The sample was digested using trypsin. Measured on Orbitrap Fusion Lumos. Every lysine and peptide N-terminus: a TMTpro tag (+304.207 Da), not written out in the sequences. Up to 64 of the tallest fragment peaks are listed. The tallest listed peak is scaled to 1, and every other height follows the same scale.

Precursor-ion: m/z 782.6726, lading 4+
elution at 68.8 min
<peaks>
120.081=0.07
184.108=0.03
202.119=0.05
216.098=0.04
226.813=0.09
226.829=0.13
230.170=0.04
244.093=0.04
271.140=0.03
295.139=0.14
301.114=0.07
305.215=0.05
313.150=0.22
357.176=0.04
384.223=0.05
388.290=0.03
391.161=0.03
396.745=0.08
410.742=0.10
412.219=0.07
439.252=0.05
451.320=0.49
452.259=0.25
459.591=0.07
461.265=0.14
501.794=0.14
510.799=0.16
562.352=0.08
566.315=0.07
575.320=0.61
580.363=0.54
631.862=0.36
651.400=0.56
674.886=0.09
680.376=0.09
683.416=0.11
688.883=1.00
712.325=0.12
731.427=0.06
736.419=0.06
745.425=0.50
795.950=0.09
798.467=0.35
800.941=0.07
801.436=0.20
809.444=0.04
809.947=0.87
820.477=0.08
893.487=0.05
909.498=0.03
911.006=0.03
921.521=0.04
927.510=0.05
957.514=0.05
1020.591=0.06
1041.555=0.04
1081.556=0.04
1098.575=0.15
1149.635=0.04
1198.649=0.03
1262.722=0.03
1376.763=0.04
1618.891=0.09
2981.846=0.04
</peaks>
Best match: LHGAHTVELNLEPSQVGNEFAEK
Reliability: 0.99
PTMs: only the fixed ones | Matched intensity: 89% | Bond coverage: 16 of 22
Explained peaks: 120.081 immonium F, 216.098 int(SQ), 244.093 int(NE), 271.140 int(VGN), 295.139 int(PSQ-H2O), 301.114 int(GNE), 305.215 whole tag, 313.150 int(PSQ), 357.176 int(ELN), 391.161 int(NEF), 410.742 b5 2+, 412.219 int(PSQV), 451.320 y1, 452.259 b6-H2O 2+, 459.591 b10 3+, 461.265 b6 2+, 501.794 b7-H2O 2+, 510.799 b7 2+, 562.352 y2-H2O, 566.315 b8-H2O 2+, 575.320 b8 2+, 580.363 y2, 631.862 b9 2+, 651.400 y3, 680.376 b10-NH3 2+, 683.416 b4, 688.883 b10 2+, 736.419 b11-H2O 2+, 745.425 b11 2+, 798.467 y4, 800.941 b12-H2O 2+, 801.436 b12-NH3 2+, 809.947 b12 2+, 820.477 b5, 909.498 y5-H2O, 921.521 b6, 927.510 y5, 957.514 b15-NH3 2+, 1020.591 b7, 1041.555 y6, 1081.556 y7-NH3, 1098.575 y7, 1149.635 b8, 1262.722 b9, 1376.763 b10, 1618.891 b12